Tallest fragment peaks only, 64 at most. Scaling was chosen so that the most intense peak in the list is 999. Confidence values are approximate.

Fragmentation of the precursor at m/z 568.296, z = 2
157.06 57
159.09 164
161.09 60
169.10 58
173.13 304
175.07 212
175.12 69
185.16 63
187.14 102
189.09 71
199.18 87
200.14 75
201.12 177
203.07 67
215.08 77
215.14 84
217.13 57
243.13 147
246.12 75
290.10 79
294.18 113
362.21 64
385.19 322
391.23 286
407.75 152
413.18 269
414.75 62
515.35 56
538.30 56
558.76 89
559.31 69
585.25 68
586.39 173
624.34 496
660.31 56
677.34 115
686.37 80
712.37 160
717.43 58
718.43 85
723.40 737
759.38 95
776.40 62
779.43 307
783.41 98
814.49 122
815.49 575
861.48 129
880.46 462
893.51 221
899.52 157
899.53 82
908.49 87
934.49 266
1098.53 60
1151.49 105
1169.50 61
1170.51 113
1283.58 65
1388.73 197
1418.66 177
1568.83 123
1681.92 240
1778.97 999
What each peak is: 294.18 [y2] | 624.34 [y5] | 723.40 [y6] | 362.21 [y6 2+] | 893.51 [y8] | 413.18 [b4] | 215.08 [a2] | 385.19 [a4]
Plausible peptides:
1) C[+39.9949]VGIVSDKFK	40%
Observed mass: 1134.577 Da

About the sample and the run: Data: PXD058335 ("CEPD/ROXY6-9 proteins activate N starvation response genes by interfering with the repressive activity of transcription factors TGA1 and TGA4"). The specimen is from Arabidopsis thaliana. Experimental condition: strain: Col-0; material: root; treatment: biotin 150 µM, 1 h; extract: streptavidin pull-down of biotinylated proteins. Protein digestion was performed with trypsin. Measurements were performed with Q Exactive HF as the instrument. Note that fragments of known charge are reported as if singly charged.